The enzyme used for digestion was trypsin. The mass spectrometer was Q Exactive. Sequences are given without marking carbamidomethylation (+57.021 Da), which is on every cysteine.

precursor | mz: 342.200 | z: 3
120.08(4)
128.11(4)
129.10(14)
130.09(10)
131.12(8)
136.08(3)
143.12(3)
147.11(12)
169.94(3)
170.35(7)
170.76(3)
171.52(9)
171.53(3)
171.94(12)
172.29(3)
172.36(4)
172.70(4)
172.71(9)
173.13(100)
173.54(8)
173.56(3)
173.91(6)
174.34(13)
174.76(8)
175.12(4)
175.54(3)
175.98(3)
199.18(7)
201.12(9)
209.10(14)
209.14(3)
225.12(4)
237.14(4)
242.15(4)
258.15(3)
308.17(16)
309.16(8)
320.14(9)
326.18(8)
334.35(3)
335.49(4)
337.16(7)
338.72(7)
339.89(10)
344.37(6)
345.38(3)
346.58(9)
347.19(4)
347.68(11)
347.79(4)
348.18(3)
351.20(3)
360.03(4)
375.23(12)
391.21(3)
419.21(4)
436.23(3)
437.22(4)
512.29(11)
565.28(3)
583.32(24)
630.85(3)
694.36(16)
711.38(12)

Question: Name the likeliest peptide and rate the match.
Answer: SLIQAHVEK (99%)

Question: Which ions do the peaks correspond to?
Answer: y1-H2O 129.10, y1-NH3 130.09, y1 147.11, a2 173.13, b2 201.12, internal AH 209.10, internal HV-CO 209.14, internal HV 237.14, internal IQ 242.15, y2-H2O 258.15, internal AHV 308.17, internal QAH 337.16, y6-H2O 2+ 347.19, y6-NH3 2+ 347.68, y3 375.23, internal QAHV 436.23, internal AHVE 437.22, y4 512.29, y5 583.32, y6-NH3 694.36, y6 711.38

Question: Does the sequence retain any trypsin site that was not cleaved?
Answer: None.

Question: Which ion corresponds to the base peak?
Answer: m/z 173.13 is a2: the first 2 residues (SL), charge 1+, minus CO.

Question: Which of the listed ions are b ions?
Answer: b2.

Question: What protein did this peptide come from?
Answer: Ferredoxin-dependent glutamate synthase 2, chloroplastic (GLU2, Q9T0P4), residues 1564 to 1572 (shared; other genes: 1).